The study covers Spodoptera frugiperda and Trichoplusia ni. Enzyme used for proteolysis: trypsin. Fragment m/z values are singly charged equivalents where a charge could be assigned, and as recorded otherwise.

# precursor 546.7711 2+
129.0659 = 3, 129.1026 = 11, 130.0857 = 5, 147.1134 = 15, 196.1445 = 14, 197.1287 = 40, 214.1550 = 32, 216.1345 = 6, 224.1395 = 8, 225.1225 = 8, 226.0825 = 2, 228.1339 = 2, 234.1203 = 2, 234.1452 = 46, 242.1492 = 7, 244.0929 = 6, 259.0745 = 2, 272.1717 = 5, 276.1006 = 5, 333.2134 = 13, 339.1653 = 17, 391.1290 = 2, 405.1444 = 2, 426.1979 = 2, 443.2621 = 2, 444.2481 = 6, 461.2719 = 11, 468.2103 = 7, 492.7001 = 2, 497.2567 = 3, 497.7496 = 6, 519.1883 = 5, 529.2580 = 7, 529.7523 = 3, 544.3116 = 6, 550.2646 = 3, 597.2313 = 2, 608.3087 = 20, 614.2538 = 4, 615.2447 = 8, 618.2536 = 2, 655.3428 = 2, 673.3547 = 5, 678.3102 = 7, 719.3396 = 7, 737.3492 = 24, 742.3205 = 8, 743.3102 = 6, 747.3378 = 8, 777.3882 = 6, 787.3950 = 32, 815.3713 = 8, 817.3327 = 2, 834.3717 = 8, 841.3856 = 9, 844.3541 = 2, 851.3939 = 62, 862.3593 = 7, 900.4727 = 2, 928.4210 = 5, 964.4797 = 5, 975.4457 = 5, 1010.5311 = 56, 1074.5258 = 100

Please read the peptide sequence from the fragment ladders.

Precursor record: m/z 546.7711 | charge 2+ | neutral mass 1091.528 Da.

y ladder from the C-terminus, baseline water + proton = 19.018:
y1 147.1134: +128.0956 = K
y2 234.1452: +87.0318 = S
y3 333.2134: +99.0682 = V
y4 461.2719: +128.0585 = Q
y5 608.3087: +147.0368 = M(+15.99)
y6 737.3492: +129.0405 = E
y7 851.3939: +114.0447 = N
y8 964.4797: +113.0858 = L/I
MH+ - last y ion: 128.06 = Q

The assignment is QLNEM(ox)QVSK, and calculation gives its mass as 1091.528 Da. The mass differences alone cannot distinguish L from I.

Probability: 99%
Matched peaks:
- y7, 851.3939
- y2, 234.1452
- a2, 214.1550
- y7-CH4SO, 787.3950
- y6, 737.3492
- y5, 608.3087
- b3-NH3, 339.1653
- y1, 147.1134
- y3, 333.2134
- y1-H2O, 129.1026
- y4, 461.2719
- b7-H2O, 841.3856
- b6-H2O, 742.3205
- b5-NH3, 615.2447
- b2-NH3, 225.1225
- b2-H2O, 224.1395
- y7-NH3, 834.3717
- y6-H2O, 719.3396
- b2, 242.1492
- b4-NH3, 468.2103
- y5-CH4SO, 544.3116
- internal NE, 244.0929
- y4-NH3, 444.2481
- y2-H2O, 216.1345
- b6-NH3, 743.3102
- y6-CH4SO, 673.3547
- y8, 964.4797
- y1-NH3, 130.0857
- b8-H2O, 928.4210
- internal NEM(ox)Q, 519.1883
- internal M(ox)Q, 276.1006
- b5-H2O, 614.2538
- y7++, 426.1979
- internal NE-H2O, 226.0825
- internal LN, 228.1339
- y4-H2O, 443.2621
- internal NEM(ox), 391.1290
- internal EM(ox)Q, 405.1444